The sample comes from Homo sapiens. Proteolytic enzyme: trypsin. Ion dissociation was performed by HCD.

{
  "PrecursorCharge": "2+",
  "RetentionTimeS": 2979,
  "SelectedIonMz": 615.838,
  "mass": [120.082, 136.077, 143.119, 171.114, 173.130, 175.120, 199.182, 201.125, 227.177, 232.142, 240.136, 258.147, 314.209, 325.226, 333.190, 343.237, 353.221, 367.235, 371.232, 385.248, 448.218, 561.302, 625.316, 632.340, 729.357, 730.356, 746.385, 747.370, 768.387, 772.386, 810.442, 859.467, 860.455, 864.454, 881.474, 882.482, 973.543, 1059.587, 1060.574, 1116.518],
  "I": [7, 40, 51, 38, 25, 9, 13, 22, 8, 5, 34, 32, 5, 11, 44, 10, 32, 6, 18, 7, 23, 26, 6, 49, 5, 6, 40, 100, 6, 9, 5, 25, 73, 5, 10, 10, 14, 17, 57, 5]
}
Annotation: 175.12 y1 +R | 232.14 y2 +G | 333.19 y3 +T | 448.22 y4 +D | 561.30 y5 +I | 632.34 y6 +A | 747.37 y7 +N(+0.98) | 860.46 y8 +I | 973.54 y9 +L | 1060.57 y10 +S | 171.11 b2 +AV | 258.15 b3 +S | 371.23 b4 +L | 729.36 y7-H2O | 240.14 b3-H2O | 353.22 b4-H2O | 881.47 b9-NH3 | 143.12 a2 | 343.24 a4 | 173.13 internal SL-CO | 199.18 internal LI-CO | 201.13 internal SL | 227.18 internal LI | 314.21 internal SLI | 882.48 b9-NH3 isotope
Match: AVSLIN(+0.98)AIDTGR
Confidence: 90%
Modified residues: deamidation on N6
Calculated monoisotopic mass: 1229.6616 Da
Bonds covered: 10 of 11
Source protein: COMM domain-containing protein 10 (COMMD10, Q9Y6G5)
Residues: 18-29
Organism: Homo sapiens
Order taken from the database: A1-V2